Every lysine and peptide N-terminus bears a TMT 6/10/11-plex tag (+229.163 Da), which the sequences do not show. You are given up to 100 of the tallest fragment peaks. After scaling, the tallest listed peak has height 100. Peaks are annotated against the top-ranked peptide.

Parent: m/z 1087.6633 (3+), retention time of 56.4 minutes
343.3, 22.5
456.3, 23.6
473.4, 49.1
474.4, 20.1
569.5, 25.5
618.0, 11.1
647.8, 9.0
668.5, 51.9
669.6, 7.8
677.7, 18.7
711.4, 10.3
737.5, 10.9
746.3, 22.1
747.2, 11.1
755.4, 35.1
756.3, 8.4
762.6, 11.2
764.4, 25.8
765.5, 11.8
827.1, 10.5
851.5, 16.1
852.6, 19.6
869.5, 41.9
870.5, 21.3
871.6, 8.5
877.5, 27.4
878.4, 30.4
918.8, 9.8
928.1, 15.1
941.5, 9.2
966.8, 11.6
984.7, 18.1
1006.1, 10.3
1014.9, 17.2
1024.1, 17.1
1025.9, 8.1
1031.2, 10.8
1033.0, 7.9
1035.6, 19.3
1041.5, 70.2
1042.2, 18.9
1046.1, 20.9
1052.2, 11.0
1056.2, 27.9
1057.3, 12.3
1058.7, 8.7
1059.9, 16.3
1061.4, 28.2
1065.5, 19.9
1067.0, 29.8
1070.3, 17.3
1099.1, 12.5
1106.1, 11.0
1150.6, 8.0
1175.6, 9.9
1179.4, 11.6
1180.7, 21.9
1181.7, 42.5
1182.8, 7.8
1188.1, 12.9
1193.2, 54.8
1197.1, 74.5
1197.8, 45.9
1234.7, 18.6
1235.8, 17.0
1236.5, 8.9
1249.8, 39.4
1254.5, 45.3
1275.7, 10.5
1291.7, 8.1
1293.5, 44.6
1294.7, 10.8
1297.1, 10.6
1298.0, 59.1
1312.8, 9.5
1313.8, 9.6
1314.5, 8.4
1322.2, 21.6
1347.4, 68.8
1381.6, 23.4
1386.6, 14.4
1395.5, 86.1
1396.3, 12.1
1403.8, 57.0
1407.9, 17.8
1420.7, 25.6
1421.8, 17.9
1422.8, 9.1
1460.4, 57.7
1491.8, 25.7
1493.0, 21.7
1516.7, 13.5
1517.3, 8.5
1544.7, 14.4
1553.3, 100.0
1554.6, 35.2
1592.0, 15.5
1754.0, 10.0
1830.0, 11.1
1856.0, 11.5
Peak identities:
ion	m/z
y2	473.4
y5	764.4
y7	1234.7
y7++	618.0
y8	1420.7
y9	1491.8
y11	1754.0
y12++	928.1
y13++	984.7
y14++	1041.5
y17++	1197.1
y19++	1297.1
b1	343.3
b2	456.3
b3	569.5
b4	668.5
b5	755.4
b6	869.5
b8	1065.5
b9	1180.7
b18++	1249.8
y14-NH3++	1033.0
b6-H2O	851.5
b10-H2O	1275.7
b13-H2O++	827.1
y5-H2O or y9++	746.3
y6 or y11++	877.5
y2 isotope	474.4
b4 isotope	669.6
b5 isotope	756.3
y5 isotope	765.5
b6 isotope	870.5
y7 isotope	1235.8
y8 isotope	1421.8
y9 isotope	1493.0
Peptide: LLIVSNPVDILTYVAWKISGFPK
Certainty: near certain
Elemental formula: C149[13C]12H257N30[15N]3O37; Mass error: +3.8 ppm; Matched intensity: 37%; Backbone bonds with an ion: 16 of 22; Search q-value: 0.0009; Protein's organism: Homo sapiens; Order not shown by the fragments: P7-V8, Y13-V14, K17-I18, S19-F21, P22-K23

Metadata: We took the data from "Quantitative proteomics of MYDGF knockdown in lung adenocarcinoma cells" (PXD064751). The sample derives from Homo sapiens. The protease used was trypsin. The measurements used Orbitrap Fusion Lumos as the mass spectrometer and CID for fragmentation. Fragment masses are of low resolution, good to about 0.5 m/z.